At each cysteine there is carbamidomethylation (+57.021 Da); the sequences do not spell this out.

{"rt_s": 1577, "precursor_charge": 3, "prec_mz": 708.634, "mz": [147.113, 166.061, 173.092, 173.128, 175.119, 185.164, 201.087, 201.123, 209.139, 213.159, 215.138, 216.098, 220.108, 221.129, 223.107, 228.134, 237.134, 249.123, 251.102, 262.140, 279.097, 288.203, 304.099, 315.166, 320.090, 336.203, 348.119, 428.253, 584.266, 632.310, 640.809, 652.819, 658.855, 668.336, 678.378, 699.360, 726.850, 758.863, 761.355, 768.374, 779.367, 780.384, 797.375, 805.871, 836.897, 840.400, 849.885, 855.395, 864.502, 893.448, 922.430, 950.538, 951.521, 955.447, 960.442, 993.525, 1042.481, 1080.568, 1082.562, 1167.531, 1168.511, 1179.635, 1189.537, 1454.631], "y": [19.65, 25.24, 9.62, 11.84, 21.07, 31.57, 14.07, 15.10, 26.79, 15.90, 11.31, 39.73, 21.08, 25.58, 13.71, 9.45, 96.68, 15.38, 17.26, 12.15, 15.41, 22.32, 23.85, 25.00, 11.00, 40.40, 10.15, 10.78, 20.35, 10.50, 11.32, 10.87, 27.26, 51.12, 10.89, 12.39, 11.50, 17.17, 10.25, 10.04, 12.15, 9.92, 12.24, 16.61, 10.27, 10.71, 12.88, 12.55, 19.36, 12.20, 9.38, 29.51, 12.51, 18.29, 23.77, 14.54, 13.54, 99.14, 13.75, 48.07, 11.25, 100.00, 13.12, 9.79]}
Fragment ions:
147.11: y1 +K
668.34: y6
797.38: y7 +Q[Deamidated]
960.44: y8 +Y
1189.54: y10 +TQ
251.10: b2 +YS
779.37: y7-H2O
348.12: b3-H2O
223.11: a2
First choice: YSDDGSYFTQYQ[Deamidated]PEGHTK (90%)
Molecular formula: C94H126N22O35; Monoisotopic mass: 2122.8756 Da; Share of listed intensity explained: 13%; Bond coverage: 6 of 17; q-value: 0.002; From protein: F5/8 type C domain-containing protein (PMEA_00001636, A0AAU9WC88); Neutral mass: 2122.880 Da; Order not shown by the fragments: Y1-S2, D3-F8, T9-Q10, P13-T17

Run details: The sample was prepared from Pocillopora acuta. Sample details: material: whole larvae (pool of 10); time: stage 4 settler. Protein cleavage by trypsin. The fragmentation method was HCD, and the measurements were made on Q Exactive HF.